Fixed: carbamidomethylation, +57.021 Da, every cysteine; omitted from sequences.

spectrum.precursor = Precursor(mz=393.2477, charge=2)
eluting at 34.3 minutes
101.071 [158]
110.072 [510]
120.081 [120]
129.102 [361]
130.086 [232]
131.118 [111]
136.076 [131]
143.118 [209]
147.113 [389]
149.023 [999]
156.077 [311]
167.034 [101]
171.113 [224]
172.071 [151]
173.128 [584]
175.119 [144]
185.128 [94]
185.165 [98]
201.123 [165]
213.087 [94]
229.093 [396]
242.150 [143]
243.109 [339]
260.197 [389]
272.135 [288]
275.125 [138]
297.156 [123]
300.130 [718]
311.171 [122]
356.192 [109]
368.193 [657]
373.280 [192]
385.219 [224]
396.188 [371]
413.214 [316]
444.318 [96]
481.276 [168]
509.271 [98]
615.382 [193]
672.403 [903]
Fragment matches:
147.113,y1
260.197,y2
373.280,y3
444.318,y4
615.382,y6
672.403,y7
171.113,b2
413.214,b5
129.102,y1-H2O
130.086,y1-NH3
396.188,b5-NH3
509.271,b6-NH3
143.118,a2
385.219,a5
229.093,int GGN
243.109,int GNA
300.130,int GGNA
356.192,int GNAL
Sequence: LGGNALLK
Confidence: 0.99
PTMs: none
Mass error: +0.2 ppm
Explained intensity: 52%
Backbone bonds with an ion: 6 of 7
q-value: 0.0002
Measured neutral mass: 784.481 Da
Order not fixed by the main ion series: G3-N4

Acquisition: The biological source of the sample is Synechococcus elongatus PCC 7942 = FACHB-805. Sample details: strain: PCC 7942; material: isolated thylakoid membranes; genotype: wild type; medium: BG11; treatment: growth light (40 µmol photons m-2 s-1); time: 14 days. Protease used: trypsin. MS instrument: Q Exactive.